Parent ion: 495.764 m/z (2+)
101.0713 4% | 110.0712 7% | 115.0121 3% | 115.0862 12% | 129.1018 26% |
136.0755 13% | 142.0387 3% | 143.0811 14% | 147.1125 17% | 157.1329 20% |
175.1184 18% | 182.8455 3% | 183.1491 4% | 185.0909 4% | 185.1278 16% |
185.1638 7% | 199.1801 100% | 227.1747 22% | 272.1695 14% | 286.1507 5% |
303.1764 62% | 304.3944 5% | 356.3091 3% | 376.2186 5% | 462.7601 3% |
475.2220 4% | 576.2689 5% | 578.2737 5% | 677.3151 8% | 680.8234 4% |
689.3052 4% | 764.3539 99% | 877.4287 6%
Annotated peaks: [(175.12, "y1"), (303.18, "y2"), (475.22, "y4"), (576.27, "y5"), (677.32, "y6"), (764.35, "y7"), (877.43, "y8"), (227.17, "b2"), (286.15, "y2-NH3"), (199.18, "a2"), (101.07, "Imm-Q")]
Peptide: IISTTGDQR [99%]
Formula: C40H71N13O16
Theoretical neutral mass: 989.5142 Da
Intensity explained: 63%

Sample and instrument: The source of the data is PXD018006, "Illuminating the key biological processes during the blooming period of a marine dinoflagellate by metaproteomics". Sample source (organism): Prorocentrum donghaiense. Recorded for this sample: material: cells (field phytoplankton); setting: coastal sea, dinoflagellate bloom area; extract: tryptic peptides, high-pH reversed-phase fraction. The proteins had been digested by trypsin. Which instrument and fragmentation? Q Exactive HF and HCD.